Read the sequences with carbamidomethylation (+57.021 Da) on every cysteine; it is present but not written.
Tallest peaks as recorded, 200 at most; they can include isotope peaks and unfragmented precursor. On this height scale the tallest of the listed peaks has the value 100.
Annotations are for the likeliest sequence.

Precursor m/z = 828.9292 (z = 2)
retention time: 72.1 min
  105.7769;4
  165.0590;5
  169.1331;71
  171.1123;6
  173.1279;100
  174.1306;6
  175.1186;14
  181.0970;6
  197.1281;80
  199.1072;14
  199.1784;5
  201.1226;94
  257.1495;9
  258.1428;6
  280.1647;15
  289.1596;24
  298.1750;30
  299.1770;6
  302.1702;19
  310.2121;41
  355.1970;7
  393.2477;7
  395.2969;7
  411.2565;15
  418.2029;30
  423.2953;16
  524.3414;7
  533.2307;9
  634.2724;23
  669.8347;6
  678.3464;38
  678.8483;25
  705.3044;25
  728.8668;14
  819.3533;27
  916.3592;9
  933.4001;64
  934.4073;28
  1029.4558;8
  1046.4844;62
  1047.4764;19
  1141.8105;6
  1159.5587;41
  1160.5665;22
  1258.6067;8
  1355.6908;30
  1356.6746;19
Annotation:
175.1186: y1 +R
289.1596: y2 +N
418.2029: y3 +E
533.2307: y4 +D
634.2724: y5 +T
705.3044: y6 +A
819.3533: y7 +N
933.4001: y8 +N
1046.4844: y9 +L
1159.5587: y10 +L
1355.6908: y12 +PV
678.3464: y12^2
728.8668: y13^2 +T
201.1226: b2 +TV
302.1702: b3 +T
916.3592: y8-17
1029.4558: y9-17
669.8347: y12-17^2
173.1279: a2
169.1331: PV-28 internal
171.1123: TP-28 internal
181.0970: TP-18 internal
197.1281: PV internal
199.1072: TP internal
280.1647: VTP-18 internal
298.1750: VTP internal
310.2121: PVL internal
411.2565: TPVL internal
423.2953: PVLL internal
174.1306: a2 M+1
299.1770: VTP internal M+1
678.8483: y12^2 M+1
934.4073: y8 M+1
1160.5665: y10 M+1
Proposed peptide: TVTPVLLNNATDENR (confidence 0.99)
Modified residues: none | Elemental formula: C69H117N21O26 | Monoisotopic mass: 1655.8479 Da | Precursor mass error: -2.4 ppm | Cleavages seen: 12 of 14 | Order not shown by the fragments: T1-V2, P4-V5

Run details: The peptides come from proteins digested with trypsin. Spectra were recorded on Q Exactive using HCD fragmentation.